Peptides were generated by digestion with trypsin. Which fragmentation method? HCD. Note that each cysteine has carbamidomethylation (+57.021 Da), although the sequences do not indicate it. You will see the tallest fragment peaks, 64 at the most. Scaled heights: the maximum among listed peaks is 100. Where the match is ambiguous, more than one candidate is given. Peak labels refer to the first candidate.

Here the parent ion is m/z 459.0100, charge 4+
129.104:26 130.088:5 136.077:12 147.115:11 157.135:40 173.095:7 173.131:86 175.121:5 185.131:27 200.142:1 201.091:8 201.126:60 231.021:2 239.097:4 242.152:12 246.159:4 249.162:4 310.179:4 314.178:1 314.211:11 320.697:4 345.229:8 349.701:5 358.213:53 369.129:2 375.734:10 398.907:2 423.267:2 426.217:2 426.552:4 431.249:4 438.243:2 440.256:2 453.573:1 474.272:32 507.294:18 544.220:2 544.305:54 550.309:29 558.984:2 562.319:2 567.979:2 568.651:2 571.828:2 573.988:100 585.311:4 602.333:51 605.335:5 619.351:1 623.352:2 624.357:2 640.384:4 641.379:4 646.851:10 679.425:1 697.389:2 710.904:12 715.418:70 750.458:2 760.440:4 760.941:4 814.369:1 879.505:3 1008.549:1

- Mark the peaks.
  m/z 147.115: y1+
m/z 310.179: y2+
m/z 423.267: y3+
m/z 679.425: y5+
m/z 750.458: y6+
m/z 375.734: y6++
m/z 879.505: y7+
m/z 440.256: y7++
m/z 1008.549: y8+
m/z 646.851: y11++
m/z 710.904: y12++
m/z 474.272: y12+++
m/z 760.440: y13++
m/z 507.294: y13+++
m/z 550.309: y14+++
m/z 573.988: y15+++
m/z 185.131: b2+
m/z 314.178: b3+
m/z 129.104: y1-H2O+
m/z 130.088: y1-NH3+
m/z 431.249: y7-H2O++
m/z 157.135: a2+
m/z 136.077: imm Y
m/z 760.941: y13++ isotope

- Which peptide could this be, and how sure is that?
  LAEVKGNLEEAKQLYK (secure, 99%)

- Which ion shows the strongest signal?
  That's y15+++ at m/z 573.988, in other words the last 15 residues (AEVKGNLEEAKQLYK), charge 3+.

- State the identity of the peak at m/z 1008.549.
  The m/z 1008.549 peak is y8+, meaning the last 8 residues (EEAKQLYK), charge 1+.

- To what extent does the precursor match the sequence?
  m/z (calc) = 459.0084; error = +3.6 ppm.

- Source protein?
  Tetratricopeptide repeat protein 7A (TTC7A, Q9ULT0), residues 754 to 769.